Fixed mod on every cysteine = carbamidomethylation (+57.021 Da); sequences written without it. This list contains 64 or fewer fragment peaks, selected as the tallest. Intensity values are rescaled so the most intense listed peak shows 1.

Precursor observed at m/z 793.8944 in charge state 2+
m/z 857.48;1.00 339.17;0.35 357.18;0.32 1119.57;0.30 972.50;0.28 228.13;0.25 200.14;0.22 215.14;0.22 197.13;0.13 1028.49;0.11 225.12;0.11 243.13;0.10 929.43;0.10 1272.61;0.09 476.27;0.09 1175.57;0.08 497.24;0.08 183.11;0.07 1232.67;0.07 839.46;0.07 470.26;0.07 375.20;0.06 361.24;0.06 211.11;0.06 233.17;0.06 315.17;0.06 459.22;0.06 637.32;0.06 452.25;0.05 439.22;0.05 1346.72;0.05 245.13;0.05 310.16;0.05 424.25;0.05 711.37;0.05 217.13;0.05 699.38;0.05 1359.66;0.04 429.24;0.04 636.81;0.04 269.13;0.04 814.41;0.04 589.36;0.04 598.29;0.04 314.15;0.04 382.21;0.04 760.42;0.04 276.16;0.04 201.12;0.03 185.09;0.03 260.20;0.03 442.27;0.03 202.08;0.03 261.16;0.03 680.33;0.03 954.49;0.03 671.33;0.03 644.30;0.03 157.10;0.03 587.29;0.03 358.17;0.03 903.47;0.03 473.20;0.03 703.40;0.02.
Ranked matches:
  LNSPFVDDLFYEK (confident, 99%)
Formula: C75H107N15O23
Mass error: +4.9 ppm
Cleavages seen: 9 of 12
Ion assignments:
200.14  a2
211.11  b2-NH3
228.13  b2
276.16  y2
315.17  b3
439.22  y3
636.81  y10++
671.33  y11-H2O++
680.33  y11++
699.38  y5
814.41  y6
929.43  y7
1028.49  y8
1175.57  y9
1272.61  y10
1359.66  y11

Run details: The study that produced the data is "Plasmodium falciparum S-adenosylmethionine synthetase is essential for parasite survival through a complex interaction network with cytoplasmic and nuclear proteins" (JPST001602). Sample conditions: organism: Plasmodium falciparum; strain: NF54; extract: streptavidin pull-down of biotinylated proteins; method: nanoLC-MS/MS Orbitrap Exploris 480 DDA positive mode. Proteolytic enzyme: trypsin. Fragment ions were generated by HCD.